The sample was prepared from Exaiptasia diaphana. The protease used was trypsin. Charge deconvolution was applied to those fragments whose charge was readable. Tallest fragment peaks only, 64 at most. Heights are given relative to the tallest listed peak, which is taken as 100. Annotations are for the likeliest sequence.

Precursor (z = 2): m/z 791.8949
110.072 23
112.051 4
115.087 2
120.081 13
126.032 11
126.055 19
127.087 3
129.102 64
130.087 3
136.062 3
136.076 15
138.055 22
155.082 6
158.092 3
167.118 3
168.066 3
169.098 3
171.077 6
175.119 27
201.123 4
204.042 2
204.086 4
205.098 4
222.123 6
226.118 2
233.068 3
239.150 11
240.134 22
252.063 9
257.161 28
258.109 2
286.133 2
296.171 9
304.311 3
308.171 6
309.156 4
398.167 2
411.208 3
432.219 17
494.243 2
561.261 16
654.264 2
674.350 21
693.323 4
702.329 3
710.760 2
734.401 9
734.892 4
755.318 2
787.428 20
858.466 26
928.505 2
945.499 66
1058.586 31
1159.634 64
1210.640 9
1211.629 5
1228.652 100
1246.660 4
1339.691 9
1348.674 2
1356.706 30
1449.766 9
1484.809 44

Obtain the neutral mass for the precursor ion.
Taking the proton mass 1.00728 off the m/z and then multiplying by 2 gives 1581.775 Da.

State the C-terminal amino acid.
R (arginine).

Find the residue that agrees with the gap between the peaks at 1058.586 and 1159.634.
The observed gap, 101.048, agrees with the residue mass of threonine (T), 101.048.

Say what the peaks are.
175.119  y1
432.219  y3
561.261  y4
674.350  y5
787.428  y6
858.466  y7
945.499  y8
1058.586  y9
1159.634  y10
257.161  b2
158.092  y1-NH3
1228.652  y11-H3PO4
1356.706  y12-H3PO4
239.150  b2-H2O
240.134  b2-NH3
201.123  int. LS
258.109  int. EQ

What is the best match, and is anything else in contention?
KQS[+79.9663]TLSALIEQER - 0.90; alternatively KQST[+79.9663]LSALIEQER - 0.10
Too few site-determining ions to place the modification firmly.

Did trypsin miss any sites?
The sequence shows 1: after K1.

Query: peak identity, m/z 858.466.
The signal at m/z 858.466 is annotated y7: the last 7 residues (ALIEQER), charge 1+.

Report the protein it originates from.
Poly [ADP-ribose] polymerase (A0A913YTP7), residues 9 to 21.